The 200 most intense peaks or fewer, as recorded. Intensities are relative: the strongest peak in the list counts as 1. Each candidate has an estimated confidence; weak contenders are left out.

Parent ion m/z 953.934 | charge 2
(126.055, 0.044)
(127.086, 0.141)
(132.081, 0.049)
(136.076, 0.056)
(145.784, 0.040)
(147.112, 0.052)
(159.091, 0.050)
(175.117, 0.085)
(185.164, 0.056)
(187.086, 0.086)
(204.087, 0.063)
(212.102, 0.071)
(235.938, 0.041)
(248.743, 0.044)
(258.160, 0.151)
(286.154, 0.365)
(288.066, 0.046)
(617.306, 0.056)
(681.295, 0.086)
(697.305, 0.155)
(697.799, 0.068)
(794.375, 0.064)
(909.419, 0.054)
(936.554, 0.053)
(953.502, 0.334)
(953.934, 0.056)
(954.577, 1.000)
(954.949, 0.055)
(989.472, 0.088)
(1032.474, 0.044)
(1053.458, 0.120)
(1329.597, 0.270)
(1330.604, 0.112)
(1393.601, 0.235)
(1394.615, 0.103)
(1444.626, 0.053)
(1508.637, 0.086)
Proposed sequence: VWLDPNESGDISM[+15.9949]ANSR
Confidence in the match: medium
Also possible: VWLDPNEGSDISM[+15.9949]ANSR (very low)
The fragments do not clearly separate these candidates.
Measured neutral mass: 1905.853 Da
What each peak is under the best match:
immonium W	159.091
y1+	175.117
internal-PN	212.102
a2+	258.160
b2+	286.154
y6+	681.295
y13++	697.305
y7+	794.375
y8+	909.419
prec++	953.934
y10+	1053.458
y13-CH4SO+	1329.597
y13-CH4SO+ isotope	1330.604
y13+	1393.601
y13+ isotope	1394.615
y14-CH4SO+	1444.626
y14+	1508.637

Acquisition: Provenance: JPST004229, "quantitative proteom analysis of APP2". The material is from Arabidopsis thaliana. Cleavage enzyme: trypsin. Spectra were recorded on Orbitrap Exploris 480 using HCD fragmentation.